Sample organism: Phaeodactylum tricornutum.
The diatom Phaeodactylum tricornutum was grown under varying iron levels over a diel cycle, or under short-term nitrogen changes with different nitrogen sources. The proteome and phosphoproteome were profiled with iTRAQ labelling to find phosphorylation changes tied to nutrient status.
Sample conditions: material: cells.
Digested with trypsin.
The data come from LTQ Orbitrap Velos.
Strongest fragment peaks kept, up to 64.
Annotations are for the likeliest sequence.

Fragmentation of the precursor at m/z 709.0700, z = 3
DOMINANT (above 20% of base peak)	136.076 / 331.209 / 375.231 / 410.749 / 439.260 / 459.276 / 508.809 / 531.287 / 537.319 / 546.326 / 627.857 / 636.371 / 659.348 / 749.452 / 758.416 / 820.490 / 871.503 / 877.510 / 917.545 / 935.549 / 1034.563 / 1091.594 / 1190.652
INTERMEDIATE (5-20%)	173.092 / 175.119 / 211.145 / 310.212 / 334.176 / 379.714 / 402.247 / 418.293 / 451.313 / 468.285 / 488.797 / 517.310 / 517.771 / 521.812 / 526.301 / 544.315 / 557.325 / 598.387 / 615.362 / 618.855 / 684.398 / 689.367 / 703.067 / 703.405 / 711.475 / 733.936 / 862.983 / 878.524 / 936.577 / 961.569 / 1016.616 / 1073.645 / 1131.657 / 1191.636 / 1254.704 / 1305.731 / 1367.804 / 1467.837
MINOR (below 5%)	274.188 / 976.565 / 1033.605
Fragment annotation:
- y(1), 175.119
- y(2), 274.188
- y(3), 331.209
- y(4), 402.247
- y(5), 531.287
- y(6), 659.348
- y(7), 758.416
- y(7)(2+), 379.714
- y(8), 871.503
- y(9), 1034.563
- y(10), 1091.594
- y(11), 1190.652
- b(1), 418.293
- b(6), 935.549
- b(9), 1254.704
- b(10), 1367.804
- b(6)-H2O, 917.545
- b(7)-H2O, 1016.616
- b(8)-H2O, 1073.645
- parent-H2O(3+), 703.067
- parent-NH3(3+), 703.405
- int GYL, 334.176
- immonium Y, 136.076
Candidate peptides:
#1 [+304.2054]-ISM[+15.9949]LAVVGYLVQEAGVR: 0.99
Modifications: an iTRAQ 8-plex tag on the N-terminus and oxidation on M3
Formula: C88[13C]7H161N24[15N]O27S
Error: -1.8 ppm
Share of listed intensity explained: 51%
Backbone bonds with an ion: 12 of 16
Observed mass: 2124.188 Da
Order not fixed by the main ion series: S2-V6